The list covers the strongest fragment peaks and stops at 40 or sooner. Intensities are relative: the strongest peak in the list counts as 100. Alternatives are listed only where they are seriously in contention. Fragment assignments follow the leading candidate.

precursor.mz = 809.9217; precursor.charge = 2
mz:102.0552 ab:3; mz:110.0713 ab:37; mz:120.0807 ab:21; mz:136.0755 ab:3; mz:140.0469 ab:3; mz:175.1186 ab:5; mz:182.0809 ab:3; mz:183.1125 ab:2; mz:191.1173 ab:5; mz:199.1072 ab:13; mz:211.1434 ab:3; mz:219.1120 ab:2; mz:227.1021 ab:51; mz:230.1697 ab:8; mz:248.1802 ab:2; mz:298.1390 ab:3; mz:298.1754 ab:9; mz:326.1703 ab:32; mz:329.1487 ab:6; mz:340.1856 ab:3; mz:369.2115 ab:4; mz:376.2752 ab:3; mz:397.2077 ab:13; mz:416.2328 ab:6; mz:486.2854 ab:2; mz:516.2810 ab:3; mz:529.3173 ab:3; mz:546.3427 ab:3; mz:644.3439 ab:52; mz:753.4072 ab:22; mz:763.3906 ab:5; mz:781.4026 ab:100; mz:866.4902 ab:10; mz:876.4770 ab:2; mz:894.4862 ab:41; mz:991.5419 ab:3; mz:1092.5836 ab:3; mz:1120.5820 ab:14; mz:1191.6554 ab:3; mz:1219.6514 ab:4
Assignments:
182.0809: y1
329.1487: y2
416.2328: b2
529.3173: b3
644.3439: b4
781.4026: b5
894.4862: b6
991.5419: b7
1120.5820: b8
1219.6514: b9
763.3906: b5-18
876.4770: b6-18
753.4072: a5
866.4902: a6
1092.5836: a8
1191.6554: a9
191.1173: int. AF-28
199.1072: int. PE-28
211.1434: int. LP
219.1120: int. AF
227.1021: int. PE
326.1703: int. PEV
340.1856: int. LPE
397.2077: int. PEVA
102.0552: imm E
110.0713: imm H
120.0807: imm F
136.0755: imm Y
230.1697: whole tag
Best candidate: [+229.1629]-GELDHLPEVAFY
Probability: 99%
Modified residues: a TMT 6/10/11-plex tag on the N-terminus | Elemental formula: C73[13C]4H112N15[15N]O22 | Matched intensity: 92% | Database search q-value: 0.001 | From protein: ATP synthase subunit beta (NEMVEDRAFT_v1g230667, A7SPP0) | Organism: Nematostella vectensis | Measured neutral mass: 1617.829 Da | Cleavage: one end was not made by the enzyme

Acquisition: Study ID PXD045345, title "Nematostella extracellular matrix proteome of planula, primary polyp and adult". Taxon: Nematostella vectensis. The sample: material: decellularized mesoglea (extracellular matrix). enzyme=trypsin. Tandem mass spectra were obtained on Q Exactive.